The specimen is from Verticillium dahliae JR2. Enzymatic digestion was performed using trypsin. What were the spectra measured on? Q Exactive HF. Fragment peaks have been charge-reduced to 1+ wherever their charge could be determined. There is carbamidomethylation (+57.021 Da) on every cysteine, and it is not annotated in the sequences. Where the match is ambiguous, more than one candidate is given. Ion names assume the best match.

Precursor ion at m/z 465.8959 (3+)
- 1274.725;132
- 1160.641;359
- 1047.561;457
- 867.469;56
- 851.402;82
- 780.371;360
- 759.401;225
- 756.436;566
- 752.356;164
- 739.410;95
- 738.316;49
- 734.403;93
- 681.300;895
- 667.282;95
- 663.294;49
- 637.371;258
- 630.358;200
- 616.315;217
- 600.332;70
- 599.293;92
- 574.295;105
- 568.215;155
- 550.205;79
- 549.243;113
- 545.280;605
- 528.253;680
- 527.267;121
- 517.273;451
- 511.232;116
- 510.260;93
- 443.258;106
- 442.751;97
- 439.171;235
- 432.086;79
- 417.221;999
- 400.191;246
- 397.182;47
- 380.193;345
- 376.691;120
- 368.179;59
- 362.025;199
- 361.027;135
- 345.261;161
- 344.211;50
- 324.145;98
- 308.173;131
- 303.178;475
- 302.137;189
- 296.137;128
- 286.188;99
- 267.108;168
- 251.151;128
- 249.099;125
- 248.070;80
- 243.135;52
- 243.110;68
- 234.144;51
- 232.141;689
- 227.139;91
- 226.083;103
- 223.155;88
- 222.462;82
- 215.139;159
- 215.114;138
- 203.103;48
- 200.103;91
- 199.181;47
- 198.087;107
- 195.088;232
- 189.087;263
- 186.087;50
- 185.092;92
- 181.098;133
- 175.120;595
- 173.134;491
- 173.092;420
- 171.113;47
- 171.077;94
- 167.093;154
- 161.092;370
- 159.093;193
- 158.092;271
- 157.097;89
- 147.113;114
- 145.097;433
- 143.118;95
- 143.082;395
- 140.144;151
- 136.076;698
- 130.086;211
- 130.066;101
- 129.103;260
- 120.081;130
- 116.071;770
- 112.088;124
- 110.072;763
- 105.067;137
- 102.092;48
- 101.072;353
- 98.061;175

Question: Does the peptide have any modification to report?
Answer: No, nothing to report.

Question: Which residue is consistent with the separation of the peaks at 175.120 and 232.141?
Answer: Gap of 57.021 observed, consistent with residue mass 57.021 for glycine (G).

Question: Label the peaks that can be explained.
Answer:
| m/z | ion |
|---|---|
| 417.221 | y4 |
| 681.300 | b5 |
| 110.072 | imm(H) |
| 232.141 | y2 |
| 528.253 | y5-17 |
| 545.280 | y5 |
| 175.120 | y1 |
| 303.178 | y3 |
| 780.371 | b6 |
| 101.072 | imm(Q) |
| 380.193 | b3 |
| 158.092 | y1-17 |
| 400.191 | y4-17 |
| 439.171 | int HWD |
| 616.315 | y6 |
| 159.093 | imm(W) |
| 215.139 | a2 |
| 568.215 | int EHWD |
| 215.114 | y2-17 |
| 112.088 | imm(R-17) |
| 599.293 | y6-17 |
| 851.402 | b7 |
| 243.110 | int NAG |
| 243.135 | b2 |
| 663.294 | b5-18 |

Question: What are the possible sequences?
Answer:
- IEHWDVAQNAGR	99%